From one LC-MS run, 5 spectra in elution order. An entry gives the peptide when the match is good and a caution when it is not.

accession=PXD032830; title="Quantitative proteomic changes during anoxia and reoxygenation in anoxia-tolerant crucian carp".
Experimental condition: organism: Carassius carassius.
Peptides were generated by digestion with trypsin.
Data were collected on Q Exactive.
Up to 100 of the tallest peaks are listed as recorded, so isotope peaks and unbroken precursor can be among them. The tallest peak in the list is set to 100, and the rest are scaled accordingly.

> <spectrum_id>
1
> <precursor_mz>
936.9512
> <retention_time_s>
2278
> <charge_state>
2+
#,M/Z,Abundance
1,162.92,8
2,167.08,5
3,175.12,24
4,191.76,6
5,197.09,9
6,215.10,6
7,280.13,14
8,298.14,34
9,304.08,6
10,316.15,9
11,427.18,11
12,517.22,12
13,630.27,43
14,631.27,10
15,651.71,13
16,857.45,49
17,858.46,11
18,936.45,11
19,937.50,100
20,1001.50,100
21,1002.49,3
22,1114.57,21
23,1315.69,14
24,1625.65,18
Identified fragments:
1001.50,y9
857.45,y7
630.27,b6
298.14,b3-H2O
175.12,y1
427.18,b4-H2O
316.15,b3
197.09,b2-H2O
215.10,b2
Peptide call: (ac)-ATTENAELGSPENKVDR - 0.90
Chemical formula: C76H125N23O32; Calculated monoisotopic mass: 1871.8861 Da; Bonds covered: 6 of 16

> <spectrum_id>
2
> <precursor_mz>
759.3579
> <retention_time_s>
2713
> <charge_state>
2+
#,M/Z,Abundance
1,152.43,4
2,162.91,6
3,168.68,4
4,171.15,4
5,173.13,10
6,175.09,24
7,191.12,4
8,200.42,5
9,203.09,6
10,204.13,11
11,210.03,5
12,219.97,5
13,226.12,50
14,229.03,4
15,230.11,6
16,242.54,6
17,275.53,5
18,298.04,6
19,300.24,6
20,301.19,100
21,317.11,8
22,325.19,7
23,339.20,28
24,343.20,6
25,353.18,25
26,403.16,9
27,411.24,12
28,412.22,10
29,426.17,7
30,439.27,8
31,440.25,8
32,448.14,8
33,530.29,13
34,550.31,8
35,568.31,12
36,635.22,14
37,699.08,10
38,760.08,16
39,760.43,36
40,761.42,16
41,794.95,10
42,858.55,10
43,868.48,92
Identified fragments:
301.19,y3
868.48,y8
226.12,int(PQ)
339.20,int(PQI)
175.09,a2
530.29,y5
411.24,y4-H2O
568.31,int(PQITQ)
204.13,y2
412.22,y4-NH3
317.11,int(DSGG)
325.19,int(QIT-H2O)
203.09,b2
230.11,int(TQ)
343.20,int(QIT)
Peptide call: MADSGGMPQITQPGK - 0.90
Chemical formula: C62H104N18O22S2; Calculated monoisotopic mass: 1516.7014 Da; Bonds covered: 5 of 14

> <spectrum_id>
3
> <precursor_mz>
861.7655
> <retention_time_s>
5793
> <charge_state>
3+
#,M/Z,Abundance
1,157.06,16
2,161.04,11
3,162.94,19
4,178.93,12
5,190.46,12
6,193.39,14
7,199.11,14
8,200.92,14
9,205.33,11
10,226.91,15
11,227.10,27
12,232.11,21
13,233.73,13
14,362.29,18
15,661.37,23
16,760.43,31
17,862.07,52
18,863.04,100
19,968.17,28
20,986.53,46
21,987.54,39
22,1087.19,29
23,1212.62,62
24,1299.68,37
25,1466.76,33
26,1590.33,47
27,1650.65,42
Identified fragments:
1212.62,y10
986.53,y8
1299.68,y11
760.43,y6
661.37,y5
232.11,a2
Peptide call: C(cam)VDGKGPTEQLVSPEPEVFEIPR - 0.60

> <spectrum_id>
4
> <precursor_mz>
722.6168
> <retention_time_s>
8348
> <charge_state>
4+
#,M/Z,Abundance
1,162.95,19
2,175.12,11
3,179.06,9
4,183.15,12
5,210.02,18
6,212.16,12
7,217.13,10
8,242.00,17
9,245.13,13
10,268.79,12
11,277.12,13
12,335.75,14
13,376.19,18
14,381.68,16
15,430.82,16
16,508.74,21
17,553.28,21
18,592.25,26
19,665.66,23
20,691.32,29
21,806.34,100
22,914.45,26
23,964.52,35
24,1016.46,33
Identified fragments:
806.34,y6
1016.46,y8
691.32,y5
592.25,y4
508.74,y8++
376.19,int(FEV)
277.12,int(FE)
175.12,y1
Peptide call: KIHEAAGLPFFEVFVDAPLDVC(cam)EQR - 0.60

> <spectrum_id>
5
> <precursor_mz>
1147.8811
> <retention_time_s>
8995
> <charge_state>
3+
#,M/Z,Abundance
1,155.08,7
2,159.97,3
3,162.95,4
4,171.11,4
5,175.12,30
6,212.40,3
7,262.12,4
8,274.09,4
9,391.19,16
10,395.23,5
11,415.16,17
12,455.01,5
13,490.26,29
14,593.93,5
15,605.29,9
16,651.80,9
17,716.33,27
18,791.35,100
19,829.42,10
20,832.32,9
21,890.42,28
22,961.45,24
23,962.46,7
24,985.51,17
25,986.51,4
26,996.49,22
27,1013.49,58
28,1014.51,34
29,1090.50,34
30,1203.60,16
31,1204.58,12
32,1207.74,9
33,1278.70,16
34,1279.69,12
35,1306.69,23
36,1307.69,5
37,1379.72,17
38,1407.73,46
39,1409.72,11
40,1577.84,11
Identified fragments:
791.35,y7
1013.49,b9
1407.73,b13
1090.50,y10
175.12,y1
490.26,y4
890.42,y8
716.33,b6
961.45,y9
1306.69,b12
996.49,b9-NH3
415.16,int(PGME)
985.51,a9
391.19,y3
1203.60,y11
829.42,b7
605.29,y5
155.08,int(PG)
1307.69,b12 iso1
395.23,int(LPSP)
171.11,int(GL)
986.51,a9 iso1
Peptide call: (pyro)-QGLYDRLPSPPVTPGMEC(cam)SGIIEAVGEDVTDR - 0.90
Chemical formula: C147H233N39O52S2; Calculated monoisotopic mass: 3440.6228 Da; Bonds covered: 14 of 31